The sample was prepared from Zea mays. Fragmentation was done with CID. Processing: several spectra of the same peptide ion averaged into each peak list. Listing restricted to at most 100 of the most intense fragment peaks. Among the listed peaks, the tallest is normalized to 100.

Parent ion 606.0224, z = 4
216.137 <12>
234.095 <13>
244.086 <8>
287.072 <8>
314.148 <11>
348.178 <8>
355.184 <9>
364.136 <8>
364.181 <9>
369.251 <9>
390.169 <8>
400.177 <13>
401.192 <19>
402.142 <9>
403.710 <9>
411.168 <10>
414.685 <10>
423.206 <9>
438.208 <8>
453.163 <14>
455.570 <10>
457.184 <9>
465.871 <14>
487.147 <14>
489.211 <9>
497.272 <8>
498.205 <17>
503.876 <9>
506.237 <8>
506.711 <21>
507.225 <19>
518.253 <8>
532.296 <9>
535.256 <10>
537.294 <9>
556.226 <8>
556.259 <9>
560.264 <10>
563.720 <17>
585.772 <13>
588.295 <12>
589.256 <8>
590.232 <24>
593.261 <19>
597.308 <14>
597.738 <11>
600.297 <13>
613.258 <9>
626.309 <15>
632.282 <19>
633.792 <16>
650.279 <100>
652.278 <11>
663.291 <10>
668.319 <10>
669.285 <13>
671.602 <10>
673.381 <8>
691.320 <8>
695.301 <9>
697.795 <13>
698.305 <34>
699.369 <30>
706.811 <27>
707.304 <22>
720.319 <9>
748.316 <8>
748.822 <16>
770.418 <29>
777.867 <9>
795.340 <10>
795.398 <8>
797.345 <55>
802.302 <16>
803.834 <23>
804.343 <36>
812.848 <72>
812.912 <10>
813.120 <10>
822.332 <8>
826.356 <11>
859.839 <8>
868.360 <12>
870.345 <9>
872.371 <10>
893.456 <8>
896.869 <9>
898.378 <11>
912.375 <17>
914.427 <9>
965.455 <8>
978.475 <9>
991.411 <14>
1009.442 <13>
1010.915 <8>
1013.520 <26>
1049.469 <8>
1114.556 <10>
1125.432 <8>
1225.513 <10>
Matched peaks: y(7)-H2O^2+ (390.17), b(4) (401.19), int(VWH) (423.21), int(HEAD) (453.16), y(4)-NH3 (489.21), y(4) (506.24), int(VWHH) (560.26), y(11)-H2O^2+ (589.26), y(5) (593.26), y(6)-H2O (632.28), y(6) (650.28), b(6)-H2O (668.32), b(12)-H2O^2+ (697.80), b(12)^2+ (706.81), b(12)^2+ M+1 (707.30), y(7) (797.35), b(14)-H2O^2+ (803.83), b(14)-H2O^2+ M+1 (804.34), b(14)^2+ (812.85), y(15)-NH3^2+ (859.84), y(15)^2+ (868.36), y(8) (912.38), y(9)-H2O (991.41), y(9) (1009.44), y(17)^2+ (1010.92)
First choice: ESAIVWHHHEADPDFGSC[+57.0215]QAK - 90%
Mods: carbamidomethylation on C18; Calculated monoisotopic mass: 2420.0604 Da; Matched intensity: 38%; Order not fixed by the main ion series: E1-I4, V5-W6, H7-D12, C18-K21